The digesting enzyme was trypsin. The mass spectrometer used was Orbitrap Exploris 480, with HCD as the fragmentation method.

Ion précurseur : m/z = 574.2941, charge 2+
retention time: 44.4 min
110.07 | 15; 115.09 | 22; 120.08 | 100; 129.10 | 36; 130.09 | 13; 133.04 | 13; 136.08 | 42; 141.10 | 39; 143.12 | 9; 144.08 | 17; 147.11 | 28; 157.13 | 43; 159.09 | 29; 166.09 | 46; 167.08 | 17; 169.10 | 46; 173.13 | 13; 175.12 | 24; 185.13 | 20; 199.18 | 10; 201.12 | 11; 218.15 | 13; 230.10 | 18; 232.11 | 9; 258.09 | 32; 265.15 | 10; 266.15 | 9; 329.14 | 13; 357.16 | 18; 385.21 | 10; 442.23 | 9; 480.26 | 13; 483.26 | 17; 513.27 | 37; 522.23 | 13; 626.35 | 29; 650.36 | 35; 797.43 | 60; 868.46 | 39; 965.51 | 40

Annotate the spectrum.
166.09 → y1
265.15 → y2
522.23 → y4
185.13 → b2
385.21 → b4
513.27 → b5
626.35 → b6
157.13 → a2
329.14 → AEQ internal
357.16 → PC(+57.02)V internal
442.23 → AEQL internal
120.08 → immonium F
133.04 → immonium C(cam)

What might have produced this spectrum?
- IAAEQLPC(+57.02)VF - almost certain